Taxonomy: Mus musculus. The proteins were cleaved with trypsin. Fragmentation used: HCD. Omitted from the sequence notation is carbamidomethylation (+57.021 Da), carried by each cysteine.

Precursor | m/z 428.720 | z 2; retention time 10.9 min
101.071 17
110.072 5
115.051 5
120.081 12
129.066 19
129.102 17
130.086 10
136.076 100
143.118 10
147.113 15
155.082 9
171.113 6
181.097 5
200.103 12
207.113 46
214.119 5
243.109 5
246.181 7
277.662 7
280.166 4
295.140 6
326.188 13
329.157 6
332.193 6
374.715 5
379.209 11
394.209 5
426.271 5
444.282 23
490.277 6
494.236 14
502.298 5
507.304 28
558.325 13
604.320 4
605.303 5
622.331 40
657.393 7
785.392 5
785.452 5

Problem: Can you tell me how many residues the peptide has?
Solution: Length: 7 residues.

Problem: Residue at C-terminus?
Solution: Lysine, written K.

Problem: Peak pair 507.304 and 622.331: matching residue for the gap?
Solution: The step is 115.027; aspartate (D) has residue mass 115.027 and matches it.

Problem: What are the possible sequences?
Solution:
- AYDGRFK 0.98

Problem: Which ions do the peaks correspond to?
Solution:
120.081 immonium F
129.102 y1-H2O
130.086 y1-NH3
136.076 immonium Y
147.113 y1
207.113 a2
329.157 int. DGR
490.277 y4-NH3
507.304 y4
604.320 y5-H2O
605.303 y5-NH3
622.331 y5
785.392 y6
Looks chimeric with: AGAVNPTVK (2+), giving b2 129.066, b3 200.103, y2 246.181, y4 444.282, y5 558.325, y6 657.393, y8 785.452